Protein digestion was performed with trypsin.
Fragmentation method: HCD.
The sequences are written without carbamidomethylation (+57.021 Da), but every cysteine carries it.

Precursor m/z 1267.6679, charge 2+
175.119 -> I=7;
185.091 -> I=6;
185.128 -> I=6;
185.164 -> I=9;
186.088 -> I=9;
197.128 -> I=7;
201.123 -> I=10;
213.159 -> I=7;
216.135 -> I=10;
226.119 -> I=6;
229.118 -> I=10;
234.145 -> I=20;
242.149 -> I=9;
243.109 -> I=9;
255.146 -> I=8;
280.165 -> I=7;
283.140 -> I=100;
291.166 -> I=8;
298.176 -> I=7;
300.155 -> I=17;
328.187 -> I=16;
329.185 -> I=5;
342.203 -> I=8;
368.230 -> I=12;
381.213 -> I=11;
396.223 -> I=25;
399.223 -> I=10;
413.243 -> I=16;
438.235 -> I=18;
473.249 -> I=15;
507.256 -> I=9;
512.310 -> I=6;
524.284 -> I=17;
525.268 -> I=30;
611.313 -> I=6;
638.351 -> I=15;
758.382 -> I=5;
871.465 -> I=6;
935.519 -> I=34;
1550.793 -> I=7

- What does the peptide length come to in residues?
  Residues: 24.

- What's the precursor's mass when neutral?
  2533.321 Da = 2 × (m/z − 1.00728).

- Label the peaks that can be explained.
  internal PS = 185.091, internal GQ = 186.088, internal LS = 201.123, y2-H2O = 216.135, internal QP = 226.119, y2 = 234.145, internal QL = 242.149, internal QN = 243.109, a3 = 255.146, internal PSL-H2O = 280.165, b3 = 283.140, internal PSL = 298.176, a4 = 368.230, y3 = 381.213, b4 = 396.223, y4 = 438.235, b5-NH3 = 507.256, b5 = 524.284, y5 = 525.268, b6 = 611.313, y6 = 638.351, b7 = 758.382, b8 = 871.465, y9 = 935.519, y15 = 1550.793

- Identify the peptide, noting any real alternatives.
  {"PGQLQSFLLSGTQNQPSLLSGFSK": "near certain, 99%"}

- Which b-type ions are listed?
  b3, b4, b5, b6, b7 and b8.

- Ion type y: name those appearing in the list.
  y2, y3, y4, y5, y6, y9 and y15.

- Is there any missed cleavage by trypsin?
  Zero missed sites.

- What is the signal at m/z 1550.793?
  That's y15 at m/z 1550.793, in other words the last 15 residues (SGTQNQPSLLSGFSK), charge 1+.